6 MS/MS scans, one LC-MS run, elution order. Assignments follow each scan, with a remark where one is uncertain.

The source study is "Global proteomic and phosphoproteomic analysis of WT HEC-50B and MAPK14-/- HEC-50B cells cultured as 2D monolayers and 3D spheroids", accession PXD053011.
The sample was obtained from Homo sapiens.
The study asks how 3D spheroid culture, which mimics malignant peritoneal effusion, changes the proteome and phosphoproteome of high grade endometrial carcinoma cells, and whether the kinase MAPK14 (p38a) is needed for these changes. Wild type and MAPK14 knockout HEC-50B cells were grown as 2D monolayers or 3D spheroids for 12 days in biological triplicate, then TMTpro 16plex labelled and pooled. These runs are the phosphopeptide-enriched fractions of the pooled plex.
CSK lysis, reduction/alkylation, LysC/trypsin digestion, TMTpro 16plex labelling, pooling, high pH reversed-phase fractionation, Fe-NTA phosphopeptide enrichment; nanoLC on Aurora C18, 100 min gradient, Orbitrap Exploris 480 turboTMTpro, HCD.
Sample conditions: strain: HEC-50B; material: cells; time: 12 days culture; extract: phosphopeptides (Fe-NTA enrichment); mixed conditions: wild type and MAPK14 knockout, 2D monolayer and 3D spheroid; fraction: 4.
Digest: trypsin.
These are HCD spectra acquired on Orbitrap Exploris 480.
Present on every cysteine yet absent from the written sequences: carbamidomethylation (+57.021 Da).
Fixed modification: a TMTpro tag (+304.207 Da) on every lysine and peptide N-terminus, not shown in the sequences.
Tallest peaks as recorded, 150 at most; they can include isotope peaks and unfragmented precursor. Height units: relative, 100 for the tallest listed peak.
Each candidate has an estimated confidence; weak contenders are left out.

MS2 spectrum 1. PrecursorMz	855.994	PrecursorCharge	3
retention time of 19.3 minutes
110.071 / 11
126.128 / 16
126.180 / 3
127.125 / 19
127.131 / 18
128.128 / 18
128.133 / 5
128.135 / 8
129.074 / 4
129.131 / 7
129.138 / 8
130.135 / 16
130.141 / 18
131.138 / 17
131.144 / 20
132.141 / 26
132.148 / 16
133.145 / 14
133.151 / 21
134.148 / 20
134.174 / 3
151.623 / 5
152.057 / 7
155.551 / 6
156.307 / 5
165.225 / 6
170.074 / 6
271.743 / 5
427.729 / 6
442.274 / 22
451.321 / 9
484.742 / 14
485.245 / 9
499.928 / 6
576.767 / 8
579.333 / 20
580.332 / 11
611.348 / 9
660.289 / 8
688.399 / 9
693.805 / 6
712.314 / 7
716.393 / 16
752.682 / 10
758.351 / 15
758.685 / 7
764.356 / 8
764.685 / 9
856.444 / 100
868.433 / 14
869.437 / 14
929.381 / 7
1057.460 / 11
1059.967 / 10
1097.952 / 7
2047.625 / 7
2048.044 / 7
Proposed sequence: HHHHDS(+79.97)DS(+79.97)NS(+79.97)PCCK, probability 95%
Intensity explained: 61%
Cleavages seen: 7 of 13
Neutral mass: 2564.960 Da
Residues whose order the peaks leave open: H4-D5, S6-S10, P11-C12
Marked peaks:
110.071 immonium H
126.128 reporter
127.125 reporter
127.131 reporter
128.128 reporter
128.133 reporter
128.135 reporter
129.131 reporter
129.138 reporter
130.135 reporter
130.141 reporter
131.138 reporter
131.144 reporter
132.141 reporter
132.148 reporter
133.145 reporter
133.151 reporter
134.148 reporter
442.274 b1
451.321 y1
484.742 b5(2+)
485.245 b5(2+) isotope
576.767 b7-98(2+)
579.333 b2
580.332 b2 isotope
611.348 y2
688.399 a3
716.393 b3
868.433 y4
869.437 y4 isotope

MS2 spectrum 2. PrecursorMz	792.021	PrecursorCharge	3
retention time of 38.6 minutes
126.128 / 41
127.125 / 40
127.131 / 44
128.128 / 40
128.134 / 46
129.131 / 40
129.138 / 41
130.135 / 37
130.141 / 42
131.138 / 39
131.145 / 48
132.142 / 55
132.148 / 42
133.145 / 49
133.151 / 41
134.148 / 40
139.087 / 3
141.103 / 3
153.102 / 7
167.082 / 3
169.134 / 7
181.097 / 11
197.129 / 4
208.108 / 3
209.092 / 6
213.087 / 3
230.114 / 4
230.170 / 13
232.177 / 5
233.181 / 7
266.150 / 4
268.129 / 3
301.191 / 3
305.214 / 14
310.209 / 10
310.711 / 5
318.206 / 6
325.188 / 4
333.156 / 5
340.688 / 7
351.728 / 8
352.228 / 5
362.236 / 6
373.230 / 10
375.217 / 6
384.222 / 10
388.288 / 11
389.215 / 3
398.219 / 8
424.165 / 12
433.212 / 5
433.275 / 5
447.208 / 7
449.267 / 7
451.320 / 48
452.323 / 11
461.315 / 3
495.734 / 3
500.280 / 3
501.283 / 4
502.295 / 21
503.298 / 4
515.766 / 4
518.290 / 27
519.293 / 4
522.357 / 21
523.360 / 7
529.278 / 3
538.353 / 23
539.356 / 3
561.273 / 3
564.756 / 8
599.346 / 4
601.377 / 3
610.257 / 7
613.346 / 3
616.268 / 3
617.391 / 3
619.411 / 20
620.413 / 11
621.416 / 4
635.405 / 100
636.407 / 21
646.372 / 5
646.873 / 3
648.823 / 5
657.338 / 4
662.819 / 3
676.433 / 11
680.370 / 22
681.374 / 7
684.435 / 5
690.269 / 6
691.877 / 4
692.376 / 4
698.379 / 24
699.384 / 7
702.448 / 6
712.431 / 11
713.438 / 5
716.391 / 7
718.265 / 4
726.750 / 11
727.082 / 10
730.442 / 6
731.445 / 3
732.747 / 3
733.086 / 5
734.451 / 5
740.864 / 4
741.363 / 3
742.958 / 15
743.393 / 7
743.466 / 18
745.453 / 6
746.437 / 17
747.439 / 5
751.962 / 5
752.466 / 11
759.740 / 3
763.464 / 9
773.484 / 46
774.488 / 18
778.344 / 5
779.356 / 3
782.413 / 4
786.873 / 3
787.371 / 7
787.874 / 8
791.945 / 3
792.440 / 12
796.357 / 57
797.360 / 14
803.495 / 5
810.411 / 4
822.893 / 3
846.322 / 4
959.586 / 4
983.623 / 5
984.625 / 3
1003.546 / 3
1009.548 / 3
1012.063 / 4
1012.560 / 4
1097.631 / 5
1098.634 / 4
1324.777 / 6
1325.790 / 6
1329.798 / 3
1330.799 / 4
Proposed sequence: GSS(+79.97)PT(+79.97)PPCS(+79.97)PVQPSK, probability 98%
Intensity explained: 60%
Cleavages seen: 9 of 14
Neutral mass: 2373.041 Da
Residues whose order the peaks leave open: P4-T5, P6-S9, P10-V11
Marked peaks:
126.128 reporter
127.125 reporter
127.131 reporter
128.128 reporter
128.134 reporter
129.131 reporter
129.138 reporter
130.135 reporter
130.141 reporter
131.138 reporter
131.145 reporter
132.142 reporter
132.148 reporter
133.145 reporter
133.151 reporter
134.148 reporter
305.214 intact tag
318.206 y3(2+)
325.188 int(PVQ)
362.236 b1
373.230 y4-18(2+)
449.267 b2
451.320 y1
452.323 y1 isotope
518.290 b3-98
519.293 b3-98 isotope
538.353 y2
539.356 y2 isotope
616.268 b3
617.391 y3-18
635.405 y3
636.407 y3 isotope
691.877 y10-98(2+)
692.376 y10-98(2+) isotope
718.265 int(PPCS(+79.97)PV)
740.864 y10(2+)
741.363 y10(2+) isotope
745.453 y4-18
746.437 y4-17
747.439 y4-17 isotope
763.464 y4
796.357 b5-98
797.360 b5-98 isotope
959.586 y6

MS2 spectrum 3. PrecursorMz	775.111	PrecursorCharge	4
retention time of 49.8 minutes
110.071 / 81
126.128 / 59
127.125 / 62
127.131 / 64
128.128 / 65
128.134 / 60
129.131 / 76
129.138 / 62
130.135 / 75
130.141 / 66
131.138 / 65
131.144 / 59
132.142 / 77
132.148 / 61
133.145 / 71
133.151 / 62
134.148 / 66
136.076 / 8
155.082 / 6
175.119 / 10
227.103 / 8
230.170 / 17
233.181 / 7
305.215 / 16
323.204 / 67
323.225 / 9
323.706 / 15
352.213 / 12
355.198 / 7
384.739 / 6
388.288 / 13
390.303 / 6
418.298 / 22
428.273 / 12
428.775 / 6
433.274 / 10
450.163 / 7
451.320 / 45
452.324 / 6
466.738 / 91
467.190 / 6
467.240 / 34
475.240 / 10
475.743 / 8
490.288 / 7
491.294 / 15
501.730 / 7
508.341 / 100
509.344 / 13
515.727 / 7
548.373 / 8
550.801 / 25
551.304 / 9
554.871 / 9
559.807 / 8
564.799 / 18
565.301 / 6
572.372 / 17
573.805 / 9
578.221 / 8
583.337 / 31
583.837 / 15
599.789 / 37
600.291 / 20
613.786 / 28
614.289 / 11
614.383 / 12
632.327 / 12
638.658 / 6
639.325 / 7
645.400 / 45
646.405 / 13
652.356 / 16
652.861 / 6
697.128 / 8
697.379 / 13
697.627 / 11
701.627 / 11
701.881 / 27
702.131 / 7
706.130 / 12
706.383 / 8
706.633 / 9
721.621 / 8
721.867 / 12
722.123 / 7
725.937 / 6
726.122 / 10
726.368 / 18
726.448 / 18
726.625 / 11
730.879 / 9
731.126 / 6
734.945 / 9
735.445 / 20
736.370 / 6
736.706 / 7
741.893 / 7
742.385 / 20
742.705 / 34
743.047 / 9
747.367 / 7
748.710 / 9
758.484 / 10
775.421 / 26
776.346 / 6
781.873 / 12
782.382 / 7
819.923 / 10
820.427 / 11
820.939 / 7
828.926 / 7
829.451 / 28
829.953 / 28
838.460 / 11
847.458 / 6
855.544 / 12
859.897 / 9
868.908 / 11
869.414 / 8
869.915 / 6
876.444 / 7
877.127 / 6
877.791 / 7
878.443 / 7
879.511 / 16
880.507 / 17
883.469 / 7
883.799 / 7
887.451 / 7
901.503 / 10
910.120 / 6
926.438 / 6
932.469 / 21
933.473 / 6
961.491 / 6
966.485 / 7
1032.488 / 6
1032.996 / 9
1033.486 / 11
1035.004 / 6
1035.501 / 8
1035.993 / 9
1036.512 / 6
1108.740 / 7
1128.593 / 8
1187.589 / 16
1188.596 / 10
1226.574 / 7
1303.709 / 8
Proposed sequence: QGGRCS(+79.97)PVPGLSSS(+79.97)PSGS(+79.97)PLHGK, probability 75% or QGGRCS(+79.97)PVPGLS(+79.97)SSPSGS(+79.97)PLHGK, probability 10% or QGGRCS(+79.97)PVPGLSS(+79.97)SPSGS(+79.97)PLHGK, probability 10%
Localization is not certain.
Neutral mass: 3096.415 Da
Marked peaks, assuming the first:
110.071 immonium H
126.128 reporter
127.125 reporter
127.131 reporter
128.128 reporter
128.134 reporter
129.131 reporter
129.138 reporter
130.135 reporter
130.141 reporter
131.138 reporter
131.144 reporter
132.142 reporter
132.148 reporter
133.145 reporter
133.151 reporter
134.148 reporter
155.082 int(PG)
305.215 intact tag
323.204 y3(2+)
323.706 y3(2+) isotope
352.213 b4(2+)
355.198 int(PGLS)
428.273 y5(2+)
428.775 y5(2+) isotope
433.274 b1
451.320 y1
452.324 y1 isotope
466.738 b6-98(2+)
467.240 b6-98(2+) isotope
491.294 y7-98(2+)
508.341 y2
509.344 y2 isotope
515.727 b6(2+)
564.799 b8-98(2+)
565.301 b8-98(2+) isotope
583.337 y9-98(2+)
583.837 y9-98(2+) isotope
613.786 b8(2+)
614.289 b8(2+) isotope
632.327 y9(2+)
645.400 y3
646.405 y3 isotope
741.893 b12-98(2+)
747.367 b11(2+)
758.484 y4
781.873 b12-18(2+)
855.544 y5
868.908 b14-98(2+)
869.414 b14-98(2+) isotope
869.915 b14-98(2+) 2nd isotope
887.451 y15-98(2+)
932.469 b6-98
933.473 b6-98 isotope
1128.593 b8-98
1226.574 b8

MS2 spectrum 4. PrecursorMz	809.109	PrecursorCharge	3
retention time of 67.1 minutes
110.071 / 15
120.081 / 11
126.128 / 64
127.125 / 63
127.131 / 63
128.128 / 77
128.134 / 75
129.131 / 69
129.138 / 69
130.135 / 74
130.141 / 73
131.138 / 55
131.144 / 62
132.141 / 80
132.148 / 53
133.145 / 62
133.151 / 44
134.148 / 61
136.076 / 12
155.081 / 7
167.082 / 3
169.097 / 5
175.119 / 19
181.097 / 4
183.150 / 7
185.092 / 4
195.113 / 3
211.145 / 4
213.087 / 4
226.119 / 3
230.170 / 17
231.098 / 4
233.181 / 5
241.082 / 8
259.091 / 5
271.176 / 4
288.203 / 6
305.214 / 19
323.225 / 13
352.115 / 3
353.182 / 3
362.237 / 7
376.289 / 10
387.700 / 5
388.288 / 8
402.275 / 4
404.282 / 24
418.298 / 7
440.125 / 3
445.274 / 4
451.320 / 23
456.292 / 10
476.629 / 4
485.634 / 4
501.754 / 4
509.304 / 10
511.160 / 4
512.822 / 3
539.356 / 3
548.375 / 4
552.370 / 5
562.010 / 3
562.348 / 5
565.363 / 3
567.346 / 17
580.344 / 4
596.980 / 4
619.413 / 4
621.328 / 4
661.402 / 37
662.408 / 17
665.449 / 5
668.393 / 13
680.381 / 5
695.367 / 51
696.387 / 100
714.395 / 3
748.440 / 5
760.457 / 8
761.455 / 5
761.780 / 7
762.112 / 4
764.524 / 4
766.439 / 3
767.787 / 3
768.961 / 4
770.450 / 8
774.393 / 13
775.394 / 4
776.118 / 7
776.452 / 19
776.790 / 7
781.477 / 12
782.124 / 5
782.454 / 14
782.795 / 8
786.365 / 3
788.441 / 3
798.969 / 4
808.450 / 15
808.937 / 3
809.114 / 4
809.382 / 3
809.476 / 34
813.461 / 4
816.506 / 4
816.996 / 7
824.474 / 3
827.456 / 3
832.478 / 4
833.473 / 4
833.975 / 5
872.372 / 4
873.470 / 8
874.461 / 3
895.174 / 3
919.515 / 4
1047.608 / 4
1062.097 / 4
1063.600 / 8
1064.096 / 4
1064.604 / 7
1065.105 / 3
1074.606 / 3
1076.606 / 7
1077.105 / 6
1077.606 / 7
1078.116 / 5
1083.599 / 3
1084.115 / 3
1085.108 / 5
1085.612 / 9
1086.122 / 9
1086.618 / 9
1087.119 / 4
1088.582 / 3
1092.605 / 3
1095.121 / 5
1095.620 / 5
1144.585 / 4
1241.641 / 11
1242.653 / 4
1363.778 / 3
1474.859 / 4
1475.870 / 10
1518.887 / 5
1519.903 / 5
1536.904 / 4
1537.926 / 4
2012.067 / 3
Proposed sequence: GFADIPTGKTS(+79.97)PYILR selected as M+1, probability 85% or GFADIPT(+79.97)GKTSPYILR selected as M+1, probability 5%
Localization is not certain.
Intensity explained: 62%
Cleavages seen: 9 of 15
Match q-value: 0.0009
Neutral mass: 2424.305 Da (M+1 peak)
Residues whose order the peaks leave open: I5-K9, P12-I14
Marked peaks, assuming the first:
120.081 immonium F
126.128 reporter
127.125 reporter
127.131 reporter
128.128 reporter
128.134 reporter
129.131 reporter
129.138 reporter
130.135 reporter
130.141 reporter
131.138 reporter
131.144 reporter
132.141 reporter
132.148 reporter
133.145 reporter
133.151 reporter
134.148 reporter
136.076 immonium Y
175.119 y1
271.176 y2-17
288.203 y2
305.214 intact tag
362.237 b1
509.304 b2
580.344 b3
661.402 y5
662.408 y5 isotope
695.367 b4
748.440 b9(2+)
776.118 precursor-98(3+)
776.452 precursor-98(3+) isotope
776.790 precursor-98(3+) 2nd isotope
798.969 b10(2+)
1518.887 y11-98
1519.903 y11-98 isotope

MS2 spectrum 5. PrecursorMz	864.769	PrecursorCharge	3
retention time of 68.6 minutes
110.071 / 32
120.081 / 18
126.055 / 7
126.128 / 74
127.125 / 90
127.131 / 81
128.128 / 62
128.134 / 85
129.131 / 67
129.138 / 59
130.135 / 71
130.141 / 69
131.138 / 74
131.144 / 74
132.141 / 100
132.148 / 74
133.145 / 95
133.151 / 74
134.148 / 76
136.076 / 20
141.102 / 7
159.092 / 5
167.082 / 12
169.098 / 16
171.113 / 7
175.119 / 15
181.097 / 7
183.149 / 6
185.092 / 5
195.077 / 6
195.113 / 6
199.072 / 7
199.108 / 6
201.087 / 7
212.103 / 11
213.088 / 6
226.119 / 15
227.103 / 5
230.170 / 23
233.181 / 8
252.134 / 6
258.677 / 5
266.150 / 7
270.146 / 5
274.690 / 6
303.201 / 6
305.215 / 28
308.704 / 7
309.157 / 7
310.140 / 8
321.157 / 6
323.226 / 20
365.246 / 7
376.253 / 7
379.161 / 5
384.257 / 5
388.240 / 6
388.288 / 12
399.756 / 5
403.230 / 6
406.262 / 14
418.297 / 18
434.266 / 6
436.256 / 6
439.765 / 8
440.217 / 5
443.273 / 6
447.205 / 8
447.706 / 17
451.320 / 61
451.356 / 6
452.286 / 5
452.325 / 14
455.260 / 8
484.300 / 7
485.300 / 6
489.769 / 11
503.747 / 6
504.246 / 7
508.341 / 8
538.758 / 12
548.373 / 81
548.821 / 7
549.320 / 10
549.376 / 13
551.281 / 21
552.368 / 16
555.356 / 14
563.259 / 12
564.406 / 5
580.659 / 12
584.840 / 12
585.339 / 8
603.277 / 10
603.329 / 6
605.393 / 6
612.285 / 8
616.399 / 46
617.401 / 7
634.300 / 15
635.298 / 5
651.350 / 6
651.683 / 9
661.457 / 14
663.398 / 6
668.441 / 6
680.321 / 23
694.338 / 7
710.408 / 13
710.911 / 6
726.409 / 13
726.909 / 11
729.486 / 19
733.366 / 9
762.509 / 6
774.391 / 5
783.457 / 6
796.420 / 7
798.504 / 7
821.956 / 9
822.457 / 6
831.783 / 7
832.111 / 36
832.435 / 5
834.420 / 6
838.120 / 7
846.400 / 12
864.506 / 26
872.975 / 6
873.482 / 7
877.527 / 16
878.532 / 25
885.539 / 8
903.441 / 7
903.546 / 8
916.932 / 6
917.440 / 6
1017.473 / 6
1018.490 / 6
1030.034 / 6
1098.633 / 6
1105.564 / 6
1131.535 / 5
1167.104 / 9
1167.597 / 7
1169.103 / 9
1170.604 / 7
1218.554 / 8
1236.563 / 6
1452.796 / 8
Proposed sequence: TPLLSSLSATSNNS(+79.97)TVACIDR selected as M+1, probability 65% or TPLLSSLSATS(+79.97)NNSTVACIDR selected as M+1, probability 5% or TPLLS(+79.97)SLSATSNNSTVACIDR selected as M+1, probability 5%
Localization is not certain.
Neutral mass: 2591.285 Da (M+1 peak)
Marked peaks, assuming the first:
126.128 reporter
127.125 reporter
127.131 reporter
128.128 reporter
128.134 reporter
129.131 reporter
129.138 reporter
130.135 reporter
130.141 reporter
131.138 reporter
131.144 reporter
132.141 reporter
132.148 reporter
133.145 reporter
133.151 reporter
134.148 reporter
175.119 y1
305.215 intact tag
403.230 y3
406.262 b1
563.259 y4
616.399 b3
617.401 b3 isotope
634.300 y5
635.298 y5 isotope
729.486 b4
733.366 y6
798.504 b5-18
834.420 y7
885.539 b6-18
903.441 y8-98
903.546 b6
1017.473 y9-98
1218.554 y11-98

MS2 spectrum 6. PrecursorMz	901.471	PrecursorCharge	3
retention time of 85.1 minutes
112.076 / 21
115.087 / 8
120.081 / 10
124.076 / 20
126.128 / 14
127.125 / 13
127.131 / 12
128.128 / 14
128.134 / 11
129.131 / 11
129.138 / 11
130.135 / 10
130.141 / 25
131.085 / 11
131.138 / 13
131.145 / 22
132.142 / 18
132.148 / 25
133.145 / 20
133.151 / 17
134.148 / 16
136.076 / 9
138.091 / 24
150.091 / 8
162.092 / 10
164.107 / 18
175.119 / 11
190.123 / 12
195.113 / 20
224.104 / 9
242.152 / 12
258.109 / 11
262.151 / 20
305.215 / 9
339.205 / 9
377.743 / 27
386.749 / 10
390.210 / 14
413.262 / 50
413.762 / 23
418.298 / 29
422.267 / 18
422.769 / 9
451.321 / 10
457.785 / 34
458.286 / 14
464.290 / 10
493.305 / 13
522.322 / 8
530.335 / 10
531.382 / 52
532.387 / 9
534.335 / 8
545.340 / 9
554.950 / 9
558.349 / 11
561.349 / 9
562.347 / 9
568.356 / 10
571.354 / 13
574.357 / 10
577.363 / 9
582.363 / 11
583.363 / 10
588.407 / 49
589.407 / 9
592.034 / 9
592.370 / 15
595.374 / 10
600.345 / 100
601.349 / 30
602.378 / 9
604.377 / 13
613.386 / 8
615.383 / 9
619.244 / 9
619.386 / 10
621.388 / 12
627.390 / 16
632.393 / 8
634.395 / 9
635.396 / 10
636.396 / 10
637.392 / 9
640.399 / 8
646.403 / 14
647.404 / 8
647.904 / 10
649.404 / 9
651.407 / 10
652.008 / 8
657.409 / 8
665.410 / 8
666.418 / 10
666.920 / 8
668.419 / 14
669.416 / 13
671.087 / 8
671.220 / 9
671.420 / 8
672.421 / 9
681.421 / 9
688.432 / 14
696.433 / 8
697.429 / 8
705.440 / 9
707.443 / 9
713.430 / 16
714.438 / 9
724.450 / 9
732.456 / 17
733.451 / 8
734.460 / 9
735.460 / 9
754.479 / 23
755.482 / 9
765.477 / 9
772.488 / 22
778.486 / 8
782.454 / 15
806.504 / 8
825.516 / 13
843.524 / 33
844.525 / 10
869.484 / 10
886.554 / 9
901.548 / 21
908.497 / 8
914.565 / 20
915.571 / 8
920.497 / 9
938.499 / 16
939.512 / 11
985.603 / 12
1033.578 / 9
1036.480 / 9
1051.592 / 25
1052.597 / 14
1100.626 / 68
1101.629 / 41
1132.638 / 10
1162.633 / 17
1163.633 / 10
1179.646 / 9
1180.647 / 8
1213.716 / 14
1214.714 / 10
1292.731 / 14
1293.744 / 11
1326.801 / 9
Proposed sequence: LLGPSAAADILQLS(+79.97)SS(+79.97)LPLQSR selected as M+1, probability 85% or LLGPSAAADILQLS(+79.97)S(+79.97)SLPLQSR selected as M+1, probability 5% or LLGPSAAADILQLSS(+79.97)S(+79.97)LPLQSR selected as M+1, probability 5%
Localization is not certain.
Intensity explained: 44%
Cleavages seen: 15 of 21
Neutral mass: 2701.391 Da (M+1 peak)
Residues whose order the peaks leave open: P4-S5, Q12-S16, P18-L19
Marked peaks, assuming the first:
126.128 reporter
127.125 reporter
127.131 reporter
128.128 reporter
128.134 reporter
129.131 reporter
129.138 reporter
130.135 reporter
130.141 reporter
131.138 reporter
131.145 reporter
132.142 reporter
132.148 reporter
133.145 reporter
133.151 reporter
134.148 reporter
175.119 y1
258.109 int(AAD)
262.151 y2
305.215 intact tag
339.205 int(PLQ)
390.210 y3
418.298 b1
531.382 b2
532.387 b2 isotope
588.407 b3
589.407 b3 isotope
600.345 y5
601.349 y5 isotope
713.430 y6
714.438 y6 isotope
754.479 b5-18
755.482 b5-18 isotope
772.488 b5
782.454 y7-98
825.516 b6-18
843.524 b6
844.525 b6 isotope
869.484 y8-98
914.565 b7
915.571 b7 isotope
985.603 b8
1036.480 y9-98
1100.626 b9
1101.629 b9 isotope
1213.716 b10
1214.714 b10 isotope
1326.801 b11